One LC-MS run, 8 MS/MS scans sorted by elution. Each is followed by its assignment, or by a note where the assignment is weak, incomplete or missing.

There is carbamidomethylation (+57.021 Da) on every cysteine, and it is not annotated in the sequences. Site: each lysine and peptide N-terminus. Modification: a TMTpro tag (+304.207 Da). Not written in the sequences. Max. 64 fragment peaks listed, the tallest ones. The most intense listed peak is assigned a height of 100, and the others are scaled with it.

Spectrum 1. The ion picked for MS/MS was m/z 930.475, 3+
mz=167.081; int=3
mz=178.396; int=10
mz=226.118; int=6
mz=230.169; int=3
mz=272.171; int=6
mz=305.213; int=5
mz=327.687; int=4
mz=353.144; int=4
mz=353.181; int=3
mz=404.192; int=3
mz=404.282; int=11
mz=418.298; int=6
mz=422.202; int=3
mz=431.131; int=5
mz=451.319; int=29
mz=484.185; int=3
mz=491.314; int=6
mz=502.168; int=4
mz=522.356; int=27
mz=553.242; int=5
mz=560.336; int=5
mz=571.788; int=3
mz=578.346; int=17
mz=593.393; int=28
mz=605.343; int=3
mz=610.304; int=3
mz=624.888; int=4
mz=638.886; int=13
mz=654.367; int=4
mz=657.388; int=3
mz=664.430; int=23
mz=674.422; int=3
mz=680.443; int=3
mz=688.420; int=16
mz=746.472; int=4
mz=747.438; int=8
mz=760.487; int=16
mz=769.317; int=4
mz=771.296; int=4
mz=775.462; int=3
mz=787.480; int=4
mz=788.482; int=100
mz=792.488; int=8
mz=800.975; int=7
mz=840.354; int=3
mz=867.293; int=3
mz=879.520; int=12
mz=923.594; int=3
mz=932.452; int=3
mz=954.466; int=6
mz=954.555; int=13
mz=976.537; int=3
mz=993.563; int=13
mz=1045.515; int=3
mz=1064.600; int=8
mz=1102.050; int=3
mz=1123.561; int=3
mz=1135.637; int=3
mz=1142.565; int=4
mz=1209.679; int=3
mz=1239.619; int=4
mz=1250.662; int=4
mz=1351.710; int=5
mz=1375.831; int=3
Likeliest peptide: VSSPLPS[+79.9663]PSAMTDAANSQAAAK (90%) / VSSPLPSPS[+79.9663]AMTDAANSQAAAK (10%)
The peaks do not settle the modification site.
Monoisotopic mass: 2788.3964 Da
Fragment annotation for the first candidate: 788.482 [b5] | 451.319 [y1] | 593.393 [y3] | 522.356 [y2] | 664.430 [y4] | 578.346 [b3] | 760.487 [a5] | 954.555 [b7-H3PO4] | 993.563 [y7] | 879.520 [y6] | 404.282 [b1] | 792.488 [y5] | 1064.600 [y8] | 491.314 [b2] | 305.213 [whole tag] | 560.336 [b3-H2O] | 1351.710 [y11] | 1250.662 [y10] | 976.537 [y7-NH3] | 1135.637 [y9] | 775.462 [y5-NH3] | 657.388 [b4-H2O] | 1209.679 [b10-H3PO4]

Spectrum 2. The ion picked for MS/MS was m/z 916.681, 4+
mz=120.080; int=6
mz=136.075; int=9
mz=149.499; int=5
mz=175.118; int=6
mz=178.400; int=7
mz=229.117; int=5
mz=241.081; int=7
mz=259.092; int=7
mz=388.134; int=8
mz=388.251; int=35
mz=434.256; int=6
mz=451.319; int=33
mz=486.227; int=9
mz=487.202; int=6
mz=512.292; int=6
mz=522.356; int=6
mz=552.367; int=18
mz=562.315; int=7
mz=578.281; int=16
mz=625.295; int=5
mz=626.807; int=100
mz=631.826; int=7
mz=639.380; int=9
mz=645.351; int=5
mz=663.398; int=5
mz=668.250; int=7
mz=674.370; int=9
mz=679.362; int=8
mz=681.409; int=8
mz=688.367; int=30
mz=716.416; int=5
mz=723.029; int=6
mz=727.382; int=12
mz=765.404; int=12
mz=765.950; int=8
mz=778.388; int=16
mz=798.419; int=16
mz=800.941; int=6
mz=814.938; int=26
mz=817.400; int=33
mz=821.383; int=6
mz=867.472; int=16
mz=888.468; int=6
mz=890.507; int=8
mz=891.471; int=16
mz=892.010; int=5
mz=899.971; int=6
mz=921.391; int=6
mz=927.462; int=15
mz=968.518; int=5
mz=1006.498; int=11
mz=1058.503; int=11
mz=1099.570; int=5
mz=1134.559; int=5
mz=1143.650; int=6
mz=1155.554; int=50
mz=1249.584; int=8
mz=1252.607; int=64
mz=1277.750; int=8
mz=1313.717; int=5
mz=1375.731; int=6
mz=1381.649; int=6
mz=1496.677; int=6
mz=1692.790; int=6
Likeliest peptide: T[+79.9663]PPRDLPTIPGVTS[+79.9663]PSSDEPPMEASQSHLR (80%) / T[+79.9663]PPRDLPTIPGVTSPSS[+79.9663]DEPPMEASQSHLR (10%) / T[+79.9663]PPRDLPTIPGVT[+79.9663]SPSSDEPPMEASQSHLR (5%) / T[+79.9663]PPRDLPTIPGVTSPS[+79.9663]SDEPPMEASQSHLR (5%)
The peaks do not settle the modification site.
Fragment annotation for the first candidate: 626.807 [y11++] | 1252.607 [y11] | 1155.554 [y10] | 688.367 [b9++] | 814.938 [b12++] | 578.281 [y10++] | 798.419 [y7] | 927.462 [y8] | 765.404 [b11++] | 727.382 [y6] | 1058.503 [y9] | 639.380 [b9-H3PO4++] | 486.227 [b1] | 1277.750 [b9-H3PO4] | 679.362 [b9-H2O++] | 765.950 [b12-H3PO4++] | 631.826 [b8++] | 899.971 [b14-H3PO4++] | 175.118 [y1] | 1375.731 [b9] | 1496.677 [y13] | 1381.649 [y12] | 512.292 [y4] | 716.416 [b11-H3PO4++] | 229.117 [int. DL]

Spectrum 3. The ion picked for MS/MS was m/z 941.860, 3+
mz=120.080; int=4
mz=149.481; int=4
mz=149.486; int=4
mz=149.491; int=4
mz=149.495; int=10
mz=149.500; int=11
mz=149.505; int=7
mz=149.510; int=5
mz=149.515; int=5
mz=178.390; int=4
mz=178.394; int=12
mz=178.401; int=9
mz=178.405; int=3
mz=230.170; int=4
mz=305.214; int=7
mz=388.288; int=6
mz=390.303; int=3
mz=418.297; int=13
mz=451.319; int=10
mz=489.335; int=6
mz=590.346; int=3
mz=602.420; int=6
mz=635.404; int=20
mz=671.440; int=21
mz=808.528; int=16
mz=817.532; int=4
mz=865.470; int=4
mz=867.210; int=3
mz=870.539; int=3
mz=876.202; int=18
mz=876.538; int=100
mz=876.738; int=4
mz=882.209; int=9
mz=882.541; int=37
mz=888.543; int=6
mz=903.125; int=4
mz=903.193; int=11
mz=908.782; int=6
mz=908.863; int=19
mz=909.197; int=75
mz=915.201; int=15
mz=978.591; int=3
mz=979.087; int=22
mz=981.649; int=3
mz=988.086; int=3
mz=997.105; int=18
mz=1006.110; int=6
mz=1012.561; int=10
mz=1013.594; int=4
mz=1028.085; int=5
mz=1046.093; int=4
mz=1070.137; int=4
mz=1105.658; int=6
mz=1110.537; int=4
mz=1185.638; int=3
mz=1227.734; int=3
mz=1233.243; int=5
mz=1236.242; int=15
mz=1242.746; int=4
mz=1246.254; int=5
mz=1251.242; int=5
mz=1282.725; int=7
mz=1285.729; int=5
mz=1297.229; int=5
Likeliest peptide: LALS[+79.9663]PEDKPIRLS[+79.9663]PSK (90%)
Monoisotopic mass: 2822.5530 Da
Fragment annotation: 909.197 [parent-H3PO4+++] | 979.087 [y12-H3PO4++] | 671.440 [b4-H3PO4] | 635.404 [y3] | 808.528 [y9-H3PO4++] | 418.297 [b1] | 1012.561 [b7-H3PO4] | 451.319 [y1] | 305.214 [whole tag] | 602.420 [b3] | 489.335 [b2] | 1028.085 [y12++] | 1046.093 [b13-H3PO4++] | 1110.537 [b7] | 390.303 [a1]

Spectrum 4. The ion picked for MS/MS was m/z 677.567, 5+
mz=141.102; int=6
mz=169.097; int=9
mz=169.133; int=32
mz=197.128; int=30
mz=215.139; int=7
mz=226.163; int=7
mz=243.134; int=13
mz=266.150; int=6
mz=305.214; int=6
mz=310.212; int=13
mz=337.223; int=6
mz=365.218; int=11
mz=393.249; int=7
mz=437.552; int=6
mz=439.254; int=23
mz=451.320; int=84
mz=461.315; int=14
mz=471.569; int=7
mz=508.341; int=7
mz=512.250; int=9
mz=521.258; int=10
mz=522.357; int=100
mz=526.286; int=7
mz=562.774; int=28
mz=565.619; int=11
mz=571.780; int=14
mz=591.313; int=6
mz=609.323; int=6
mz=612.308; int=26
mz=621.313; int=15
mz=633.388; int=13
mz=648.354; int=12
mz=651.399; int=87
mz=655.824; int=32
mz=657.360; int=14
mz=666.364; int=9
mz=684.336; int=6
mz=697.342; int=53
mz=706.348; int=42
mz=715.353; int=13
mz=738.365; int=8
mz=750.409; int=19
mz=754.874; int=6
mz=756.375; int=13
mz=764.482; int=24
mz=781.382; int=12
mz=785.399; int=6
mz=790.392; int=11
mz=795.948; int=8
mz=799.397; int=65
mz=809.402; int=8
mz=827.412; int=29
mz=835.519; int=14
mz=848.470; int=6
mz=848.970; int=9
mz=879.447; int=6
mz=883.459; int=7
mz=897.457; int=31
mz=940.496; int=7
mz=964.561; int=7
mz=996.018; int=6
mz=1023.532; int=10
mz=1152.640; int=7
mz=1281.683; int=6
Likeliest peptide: RPSTS[+79.9663]QTVSTPAPVPVIESTEAIEAK (45%) / RPS[+79.9663]TSQTVSTPAPVPVIESTEAIEAK (25%) / RPST[+79.9663]SQTVSTPAPVPVIESTEAIEAK (20%) / RPSTSQT[+79.9663]VSTPAPVPVIESTEAIEAK (5%)
The peaks do not settle the modification site.
Fragment annotation for the first candidate: 522.357 [y2] | 651.399 [y3] | 451.320 [y1] | 799.397 [b12++] | 706.348 [b10-H2O++] | 169.133 [int. PV-CO] | 655.824 [b9-H2O++] | 897.457 [b14++] | 197.128 [int. PV] | 562.774 [b7-H2O++] | 612.308 [b8-H2O++] | 764.482 [y4] | 439.254 [int. PVIE] | 750.409 [b12-H3PO4++] | 621.313 [b8++] | 461.315 [b1] | 835.519 [y5] | 571.780 [b7++] | 715.353 [b10++] | 310.212 [int. PVI] | 633.388 [y3-H2O] | 243.134 [int. IE] | 790.392 [b12-H2O++] | 365.218 [b4-NH3++] | 521.258 [b6++] | 848.970 [b14-H3PO4++ M+1] | 169.097 [int. PA] | 666.364 [b10-H3PO4++] | 512.250 [b6-H2O++] | 795.948 [y12++] | 964.561 [y6] | 215.139 [int. IE-CO] | 393.249 [int. PVPV] | 526.286 [int. PVIES] | 1152.640 [y8] | 226.163 [y1++] | 305.214 [whole tag] | 1281.683 [y9] | 266.150 [int. PAP] | 141.102 [int. PA-CO] | 754.874 [b11-H2O++] | 848.470 [b14-H3PO4++]

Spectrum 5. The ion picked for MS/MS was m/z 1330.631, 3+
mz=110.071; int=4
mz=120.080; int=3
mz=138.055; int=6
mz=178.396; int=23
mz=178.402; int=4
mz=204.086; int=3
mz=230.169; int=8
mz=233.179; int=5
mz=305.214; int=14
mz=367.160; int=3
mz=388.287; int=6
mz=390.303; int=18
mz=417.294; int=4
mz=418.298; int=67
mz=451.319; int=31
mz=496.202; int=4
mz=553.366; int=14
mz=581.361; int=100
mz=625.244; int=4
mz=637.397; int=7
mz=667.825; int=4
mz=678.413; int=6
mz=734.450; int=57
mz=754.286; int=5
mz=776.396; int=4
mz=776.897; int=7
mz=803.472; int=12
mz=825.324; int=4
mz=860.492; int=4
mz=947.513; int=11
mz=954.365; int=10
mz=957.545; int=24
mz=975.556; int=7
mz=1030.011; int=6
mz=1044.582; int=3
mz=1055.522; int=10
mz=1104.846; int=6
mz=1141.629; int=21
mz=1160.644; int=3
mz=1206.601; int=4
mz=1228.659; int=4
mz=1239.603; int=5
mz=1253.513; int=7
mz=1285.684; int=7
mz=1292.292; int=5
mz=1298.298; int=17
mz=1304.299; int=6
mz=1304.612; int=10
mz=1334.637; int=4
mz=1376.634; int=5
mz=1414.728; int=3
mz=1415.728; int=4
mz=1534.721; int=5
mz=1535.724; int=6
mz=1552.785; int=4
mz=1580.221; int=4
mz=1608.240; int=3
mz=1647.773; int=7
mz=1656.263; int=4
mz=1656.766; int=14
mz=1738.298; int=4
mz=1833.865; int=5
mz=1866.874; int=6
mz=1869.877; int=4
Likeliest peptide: LYPPGDEEEAELADSSGLYHEGSPSPGS[+79.9663]PWK (98%)
Monoisotopic mass: 3988.8541 Da
Fragment annotation: 581.361 [b2] | 418.298 [b1] | 734.450 [y3] | 451.319 [y1] | 957.545 [y6-H3PO4] | 1141.629 [y8-H3PO4] | 390.303 [a1] | 553.366 [a2] | 305.214 [whole tag] | 1656.766 [y29-H3PO4++ M+1] | 803.472 [y4-H3PO4] | 947.513 [b6] | 1055.522 [y6] | 1285.684 [y10-H3PO4] | 637.397 [y2] | 776.897 [y12-H3PO4++ M+1] | 1030.011 [y17-H3PO4++] | 678.413 [b3] | 1535.724 [b11 M+1] | 1239.603 [y8] | 1534.721 [b11] | 1833.865 [b14] | 1334.637 [b9] | 496.202 [int. PPGDE] | 1228.659 [y9-H3PO4] | 110.071 [immonium H] | 860.492 [y5-H3PO4] | 1415.728 [y11-H3PO4 M+1] | 1656.263 [y29-H3PO4++] | 625.244 [int. PPGDEE] | 776.396 [y12-H3PO4++] | 367.160 [int. PPGD] | 1044.582 [y7-H3PO4] | 1414.728 [y11-H3PO4]

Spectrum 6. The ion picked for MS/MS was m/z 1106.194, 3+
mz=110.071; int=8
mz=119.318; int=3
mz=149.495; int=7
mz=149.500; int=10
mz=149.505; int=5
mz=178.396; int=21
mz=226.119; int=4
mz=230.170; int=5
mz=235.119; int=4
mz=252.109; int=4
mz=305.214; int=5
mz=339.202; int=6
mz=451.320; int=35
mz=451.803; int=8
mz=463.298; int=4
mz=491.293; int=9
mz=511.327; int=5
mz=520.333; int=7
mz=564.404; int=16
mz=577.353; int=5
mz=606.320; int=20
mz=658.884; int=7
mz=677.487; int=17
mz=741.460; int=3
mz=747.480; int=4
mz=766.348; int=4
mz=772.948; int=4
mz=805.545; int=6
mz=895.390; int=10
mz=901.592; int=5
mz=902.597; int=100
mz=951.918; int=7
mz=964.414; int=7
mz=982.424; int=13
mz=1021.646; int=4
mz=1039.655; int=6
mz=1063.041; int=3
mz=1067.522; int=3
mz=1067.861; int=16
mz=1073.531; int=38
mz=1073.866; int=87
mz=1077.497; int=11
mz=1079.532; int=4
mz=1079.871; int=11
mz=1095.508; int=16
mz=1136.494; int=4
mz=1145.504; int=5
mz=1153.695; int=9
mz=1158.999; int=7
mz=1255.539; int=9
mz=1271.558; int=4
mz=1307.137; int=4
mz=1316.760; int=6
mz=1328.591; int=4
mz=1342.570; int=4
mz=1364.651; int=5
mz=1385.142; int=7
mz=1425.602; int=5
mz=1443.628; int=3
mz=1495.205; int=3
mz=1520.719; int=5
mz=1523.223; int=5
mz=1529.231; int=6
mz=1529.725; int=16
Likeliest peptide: WDCESICSTYS[+79.9663]NLYNHPQLIK (85%) / WDCESICST[+79.9663]YSNLYNHPQLIK (10%)
The peaks do not settle the modification site.
Monoisotopic mass: 3315.5591 Da
Fragment annotation for the first candidate: 902.597 [y5] | 1073.866 [parent-H3PO4+++ M+1] | 1073.531 [parent-H3PO4+++] | 451.320 [y1] | 606.320 [b2] | 677.487 [y3] | 564.404 [y2] | 1095.508 [b6] | 982.424 [b5] | 1077.497 [b6-H2O] | 895.390 [b4] | 1153.695 [y7] | 491.293 [b1] | 1255.539 [b7] | 110.071 [immonium H] | 451.803 [y5++] | 964.414 [b5-H2O] | 658.884 [y8++] | 1158.999 [b16-H3PO4++] | 520.333 [y6++] | 339.202 [int. PQL] | 1039.655 [y6] | 1316.760 [y8] | 805.545 [y4] | 1425.602 [b9-H2O] | 577.353 [y7++] | 1364.651 [y20-H3PO4++] | 305.214 [whole tag] | 226.119 [int. PQ] | 766.348 [b3] | 252.109 [int. NH] | 235.119 [int. HP] | 463.298 [a1] | 1342.570 [b8] | 1307.137 [y19-H3PO4++] | 1271.558 [b18-H3PO4++] | 1443.628 [b9]

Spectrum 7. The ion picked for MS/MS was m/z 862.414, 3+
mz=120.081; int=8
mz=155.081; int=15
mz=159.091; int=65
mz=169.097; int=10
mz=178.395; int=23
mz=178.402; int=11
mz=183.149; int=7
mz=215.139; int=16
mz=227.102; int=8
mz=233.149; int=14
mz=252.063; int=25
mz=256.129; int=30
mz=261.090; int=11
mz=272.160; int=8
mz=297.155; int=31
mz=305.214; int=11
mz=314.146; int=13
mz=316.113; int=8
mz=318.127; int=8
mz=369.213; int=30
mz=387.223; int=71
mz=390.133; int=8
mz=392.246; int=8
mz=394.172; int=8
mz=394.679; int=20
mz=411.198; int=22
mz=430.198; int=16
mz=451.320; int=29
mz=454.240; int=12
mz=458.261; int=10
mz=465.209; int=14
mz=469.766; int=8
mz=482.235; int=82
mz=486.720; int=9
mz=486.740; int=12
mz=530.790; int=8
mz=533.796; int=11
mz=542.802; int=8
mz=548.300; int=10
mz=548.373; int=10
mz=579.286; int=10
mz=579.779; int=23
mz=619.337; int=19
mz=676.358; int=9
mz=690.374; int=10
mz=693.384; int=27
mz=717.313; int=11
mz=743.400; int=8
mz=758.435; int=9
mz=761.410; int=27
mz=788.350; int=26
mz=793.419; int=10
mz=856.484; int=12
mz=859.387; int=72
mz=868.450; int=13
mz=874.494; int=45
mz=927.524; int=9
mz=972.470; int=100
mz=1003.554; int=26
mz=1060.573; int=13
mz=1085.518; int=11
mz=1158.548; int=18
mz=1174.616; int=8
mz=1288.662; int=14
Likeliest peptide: SSS[+79.9663]AAALWMEEGLPAQNAPGTL (60%) / SS[+79.9663]SAAALWMEEGLPAQNAPGTL (40%)
The peaks do not settle the modification site.
Fragment annotation for the first candidate: 972.470 [b7] | 482.235 [int. PAQNA] | 859.387 [b6] | 387.223 [y4] | 159.091 [immonium W] | 874.494 [b7-H3PO4] | 297.155 [int. PAQ] | 256.129 [int. PGT] | 369.213 [y4-H2O] | 761.410 [b6-H3PO4] | 788.350 [b5] | 411.198 [int. PAQN] | 619.337 [b4-H3PO4] | 1158.548 [b8] | 215.139 [y2-H2O] | 155.081 [int. PG] | 233.149 [y2] | 868.450 [y9] | 1060.573 [b8-H3PO4] | 314.146 [int. AQN] | 305.214 [whole tag] | 261.090 [int. ME] | 717.313 [b4] | 169.097 [int. PA] | 690.374 [b5-H3PO4] | 458.261 [y5] | 579.286 [int. PAQNAP] | 548.300 [b3-H3PO4] | 392.246 [b1] | 272.160 [y3-H2O] | 390.133 [int. MEE] | 318.127 [int. WM] | 316.113 [int. EEG]

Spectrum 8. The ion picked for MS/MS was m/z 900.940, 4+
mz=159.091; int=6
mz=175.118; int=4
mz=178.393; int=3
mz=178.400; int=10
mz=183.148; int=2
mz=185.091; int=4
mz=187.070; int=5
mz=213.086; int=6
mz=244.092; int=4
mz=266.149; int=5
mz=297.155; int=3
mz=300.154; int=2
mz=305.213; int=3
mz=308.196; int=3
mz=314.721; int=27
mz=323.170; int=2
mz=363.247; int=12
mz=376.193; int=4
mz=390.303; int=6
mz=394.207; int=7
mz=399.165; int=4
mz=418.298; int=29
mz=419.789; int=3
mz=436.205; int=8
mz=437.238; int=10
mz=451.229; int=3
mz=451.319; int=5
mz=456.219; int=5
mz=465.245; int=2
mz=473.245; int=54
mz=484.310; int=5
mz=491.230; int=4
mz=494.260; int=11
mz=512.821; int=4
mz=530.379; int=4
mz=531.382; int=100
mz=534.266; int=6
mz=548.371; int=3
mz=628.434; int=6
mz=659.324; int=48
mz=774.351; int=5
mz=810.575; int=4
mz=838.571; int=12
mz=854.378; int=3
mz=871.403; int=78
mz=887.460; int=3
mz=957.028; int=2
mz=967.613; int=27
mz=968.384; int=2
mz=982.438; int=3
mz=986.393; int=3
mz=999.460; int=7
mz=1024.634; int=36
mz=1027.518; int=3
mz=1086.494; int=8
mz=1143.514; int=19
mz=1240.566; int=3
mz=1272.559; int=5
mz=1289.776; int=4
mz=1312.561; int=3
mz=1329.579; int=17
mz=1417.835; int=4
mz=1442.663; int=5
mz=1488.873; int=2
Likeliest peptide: ILPPLEGPPAQAS[+79.9663]PSSTMLGEGSQPDWPGGSR (65%) / ILPPLEGPPAQASPSS[+79.9663]TMLGEGSQPDWPGGSR (15%) / ILPPLEGPPAQASPS[+79.9663]STMLGEGSQPDWPGGSR (10%) / ILPPLEGPPAQASPSST[+79.9663]MLGEGSQPDWPGGSR (5%)
The peaks do not settle the modification site.
Fragment annotation for the first candidate: 531.382 [b2] | 871.403 [y8] | 473.245 [y5] | 659.324 [y6] | 1024.634 [b7] | 418.298 [b1] | 967.613 [b6] | 1143.514 [y11] | 1329.579 [y13] | 838.571 [b5] | 494.260 [int. PPLEG] | 437.238 [int. PPLE] | 1086.494 [y10] | 436.205 [y8++] | 394.207 [int. PPAQ] | 999.460 [y9] | 213.086 [int. PD] | 390.303 [a1] | 628.434 [b3] | 159.091 [immonium W] | 1442.663 [y14] | 774.351 [y7] | 1272.559 [y12] | 266.149 [int. PPA] | 187.070 [int. EG] | 456.219 [y5-NH3] | 1289.776 [b10] | 1417.835 [b11] | 376.193 [y4] | 810.575 [a5] | 244.092 [int. GEG] | 491.230 [y9-H2O++] | 185.091 [int. PS] | 399.165 [int. PDW] | 175.118 [y1] | 982.438 [y9-NH3] | 308.196 [int. LPP] | 305.213 [whole tag] | 297.155 [int. PAQ] | 1312.561 [y13-NH3] | 854.378 [y8-NH3] | 465.245 [int. PPAQA] | 300.154 [int. LEG] | 323.170 [int. GPPA] | 1488.873 [b12]

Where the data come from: The sample derives from Homo sapiens. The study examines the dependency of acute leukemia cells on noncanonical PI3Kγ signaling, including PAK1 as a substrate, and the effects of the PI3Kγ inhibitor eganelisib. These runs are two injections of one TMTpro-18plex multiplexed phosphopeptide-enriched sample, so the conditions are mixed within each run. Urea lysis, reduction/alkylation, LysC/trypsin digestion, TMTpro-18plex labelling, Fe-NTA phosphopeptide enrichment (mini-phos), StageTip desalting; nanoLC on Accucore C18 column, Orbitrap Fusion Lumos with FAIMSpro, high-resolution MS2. Sample conditions: extract: phosphopeptide enrichment (Fe-NTA). Digestion enzyme: trypsin. Run on Orbitrap Fusion Lumos, fragmented with HCD.